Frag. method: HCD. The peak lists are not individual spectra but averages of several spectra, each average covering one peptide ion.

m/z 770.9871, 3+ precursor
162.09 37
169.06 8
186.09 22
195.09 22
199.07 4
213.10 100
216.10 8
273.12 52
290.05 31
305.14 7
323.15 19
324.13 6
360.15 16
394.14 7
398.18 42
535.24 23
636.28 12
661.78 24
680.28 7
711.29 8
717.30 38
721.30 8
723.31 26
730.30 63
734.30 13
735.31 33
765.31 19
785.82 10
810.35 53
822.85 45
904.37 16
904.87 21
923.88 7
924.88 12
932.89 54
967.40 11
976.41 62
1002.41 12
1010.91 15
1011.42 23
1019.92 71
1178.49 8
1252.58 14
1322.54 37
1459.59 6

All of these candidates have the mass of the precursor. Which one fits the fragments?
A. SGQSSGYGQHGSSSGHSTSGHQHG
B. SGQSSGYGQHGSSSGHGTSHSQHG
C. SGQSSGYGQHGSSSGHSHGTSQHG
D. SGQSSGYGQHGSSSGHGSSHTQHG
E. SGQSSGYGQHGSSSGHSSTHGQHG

Answer: E
Per candidate, the matched b and y ions number 16 for A, 14 for B, 15 for C, 14 for D and 18 for E.

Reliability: 99%
Identified fragments: 186.09 [internal GQ] | 195.09 [y2-H2O] | 213.10 [y2] | 216.10 [internal QS] | 273.12 [b3] | 323.15 [y3-H2O] | 324.13 [y3-NH3] | 360.15 [b4] | 398.18 [y4] | 535.24 [y5] | 636.28 [y6] | 661.78 [y14 2+] | 680.28 [y21 3+] | 721.30 [y15-H2O 2+] | 723.31 [y7] | 730.30 [y15 2+] | 765.31 [precursor-NH3 3+] | 785.82 [b17-H2O 2+] | 810.35 [y8] | 822.85 [y17 2+] | 904.37 [y18 2+] | 904.87 [y18 2+ isotope] | 923.88 [y19-H2O 2+] | 932.89 [y19 2+] | 967.40 [y20-H2O 2+] | 976.41 [y20 2+] | 1010.91 [y21-H2O 2+] | 1011.42 [y21-NH3 2+] | 1019.92 [y21 2+] | 1178.49 [y12] | 1322.54 [y14] | 1459.59 [y15]